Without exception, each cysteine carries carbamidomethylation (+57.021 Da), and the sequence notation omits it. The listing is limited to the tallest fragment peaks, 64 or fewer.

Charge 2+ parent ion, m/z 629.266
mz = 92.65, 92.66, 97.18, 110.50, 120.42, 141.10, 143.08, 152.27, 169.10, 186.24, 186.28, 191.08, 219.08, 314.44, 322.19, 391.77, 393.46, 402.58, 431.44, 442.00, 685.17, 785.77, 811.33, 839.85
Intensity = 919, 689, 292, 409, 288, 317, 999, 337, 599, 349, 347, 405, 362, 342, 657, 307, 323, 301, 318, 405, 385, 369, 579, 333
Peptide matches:
1. SMVECVDDFR (good)
Bond coverage: 3 of 9
Source protein: SEC23 interacting protein (SEC23IP, A0A671XRP5)
Protein positions: 443-452
Protein's organism: Sparus aurata
Peak assignments: 191.08: a2, 219.08: b2, 322.19: y2, 811.33: y6

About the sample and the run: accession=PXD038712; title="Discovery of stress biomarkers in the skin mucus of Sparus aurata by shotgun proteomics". The sample analysed here came from Sparus aurata. Gilthead seabream were exposed to mild and more intense levels of different stressors (overcrowding, repeated net-handling, hypoxia) in triplicate tanks, with four fish per tank sampled. Skin mucus proteomes were profiled by shotgun proteomics to find minimally invasive stress biomarkers and stress-related pathway changes. Recorded for this sample: material: skin mucus; treatment: hypoxia. Proteins were digested with trypsin. These spectra were measured on Q Exactive.